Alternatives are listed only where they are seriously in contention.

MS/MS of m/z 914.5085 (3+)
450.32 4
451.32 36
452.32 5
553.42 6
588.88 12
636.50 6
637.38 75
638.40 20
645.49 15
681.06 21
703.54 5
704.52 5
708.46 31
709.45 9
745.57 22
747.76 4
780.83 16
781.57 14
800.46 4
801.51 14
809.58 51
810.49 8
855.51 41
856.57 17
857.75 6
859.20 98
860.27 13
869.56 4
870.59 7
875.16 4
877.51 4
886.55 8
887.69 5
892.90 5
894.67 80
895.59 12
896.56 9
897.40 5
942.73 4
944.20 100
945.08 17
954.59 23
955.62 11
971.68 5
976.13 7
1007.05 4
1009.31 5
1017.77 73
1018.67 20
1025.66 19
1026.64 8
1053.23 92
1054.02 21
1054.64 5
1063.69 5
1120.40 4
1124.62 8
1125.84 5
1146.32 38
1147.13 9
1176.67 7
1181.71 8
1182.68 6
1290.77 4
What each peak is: 451.32: y1, 637.38: y2, 708.46: y3, 855.51: y4, 954.59: y5, 1025.66: y6, 1124.62: y7, 1181.71: y8, 1176.67: b9, 588.88: b9 2+, 645.49: b10 2+, 681.06: b11 2+, 745.57: b12 2+, 780.83: b13 2+, 809.58: b14 2+, 859.20: b15 2+, 894.67: b16 2+, 944.20: b17 2+, 1017.77: b18 2+, 1053.23: b19 2+, 1146.32: b20 2+, 636.50: b10-H2O 2+, 800.46: b14-H2O 2+, 452.32: y1 13C, 638.40: y2 13C, 709.45: y3 13C, 856.57: y4 13C, 955.62: y5 13C, 1026.64: y6 13C, 1182.68: y8 13C
Shortlist:
1. [TMTpro]-STQNEVAAALAEAGVAVFAWK[TMTpro] (0.90)
Modified residues: a TMTpro tag on the N-terminus and a TMTpro tag on K21
Chemical formula: C112[13C]14H199N27[15N]4O36
Backbone bonds with an ion: 12 of 20
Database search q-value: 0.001
Source protein: S-adenosylhomocysteine hydrolase-like protein 1 (AHCYL1, O43865)
Location: 181-201
Organism: Homo sapiens
Measured neutral mass: 2740.504 Da
Residues whose order the peaks leave open: S1-A9

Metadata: Sampled organism(s): Homo sapiens. Recorded for this sample: material: retina (macular punch inferior to fovea); mixed in multiplex: post-mortem interval 12 h and 18 h, 7 donors; fraction: high pH fraction 33% acetonitrile. Digestion of the proteins employed trypsin. Fragmentation by CID; spectra measured on Orbitrap Eclipse. Fragment tolerance: 0.5 m/z.